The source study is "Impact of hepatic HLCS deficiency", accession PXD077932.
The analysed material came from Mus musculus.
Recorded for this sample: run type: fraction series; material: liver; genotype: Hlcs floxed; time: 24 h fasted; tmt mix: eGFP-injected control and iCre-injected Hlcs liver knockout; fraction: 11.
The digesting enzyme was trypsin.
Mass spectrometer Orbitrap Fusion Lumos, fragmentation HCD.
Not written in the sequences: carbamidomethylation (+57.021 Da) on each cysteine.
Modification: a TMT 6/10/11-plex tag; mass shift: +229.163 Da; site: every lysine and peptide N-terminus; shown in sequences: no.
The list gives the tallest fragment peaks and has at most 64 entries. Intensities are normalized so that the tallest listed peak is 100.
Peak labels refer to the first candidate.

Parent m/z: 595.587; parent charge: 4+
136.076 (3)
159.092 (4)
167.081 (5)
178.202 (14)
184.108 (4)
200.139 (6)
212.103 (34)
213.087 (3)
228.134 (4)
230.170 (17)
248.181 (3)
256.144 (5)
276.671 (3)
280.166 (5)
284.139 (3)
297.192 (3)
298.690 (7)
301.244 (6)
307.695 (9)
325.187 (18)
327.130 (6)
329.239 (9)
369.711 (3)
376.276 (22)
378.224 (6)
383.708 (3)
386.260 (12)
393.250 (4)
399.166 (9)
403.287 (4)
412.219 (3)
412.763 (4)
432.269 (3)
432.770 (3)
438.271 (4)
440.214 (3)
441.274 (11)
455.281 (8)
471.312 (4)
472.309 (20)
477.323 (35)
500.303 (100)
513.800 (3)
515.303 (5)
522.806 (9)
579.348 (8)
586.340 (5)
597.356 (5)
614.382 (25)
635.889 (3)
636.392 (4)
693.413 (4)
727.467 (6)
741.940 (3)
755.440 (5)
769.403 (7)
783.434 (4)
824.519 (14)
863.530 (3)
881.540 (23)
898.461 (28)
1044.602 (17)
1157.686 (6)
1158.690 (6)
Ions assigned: 376.28 = y1 +K; 477.32 = y2 +T; 614.38 = y3 +H; 307.70 = y3²⁺; 727.47 = y4 +L; 824.52 = y5 +P; 412.76 = y5²⁺; 881.54 = y6 +G; 441.27 = y6²⁺; 1044.60 = y7 +Y; 522.81 = y7²⁺; 1157.69 = y8 +L; 579.35 = y8²⁺; 635.89 = y9²⁺ +I; 329.24 = b1 +V; 386.26 = b2 +G; 500.30 = b3 +N; 597.36 = b4 +P; 783.43 = b5 +W; 898.46 = b6 +D; 298.69 = y3-H2O²⁺; 863.53 = y6-H2O; 432.27 = y6-H2O²⁺; 513.80 = y7-H2O²⁺; 301.24 = a1; 472.31 = a3; 755.44 = a5; 184.11 = internal NP-CO; 200.14 = internal NI-CO; 212.10 = internal NP; 213.09 = internal DP; 228.13 = internal NI; 256.14 = internal PW-CO; 284.14 = internal PW; 325.19 = internal PNI; 327.13 = internal DPN; 399.17 = internal PWD; 438.27 = internal PNIL; 440.21 = internal DPNI; 136.08 = imm Y; 159.09 = imm W; 230.17 = intact tag; 432.77 = y6-H2O²⁺ M+1; 636.39 = y9²⁺ M+1; 1158.69 = y8 M+1
Putative peptide: VGNPWDPNILYGPLHTK - 0.99
PTMs: only the fixed ones; Elemental formula: C106[13C]8H173N25[15N]2O28; Calculated mass: 2378.3152 Da; Intensity explained: 85%; Cleavages seen: 15 of 16; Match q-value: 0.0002; Taxon: Mus musculus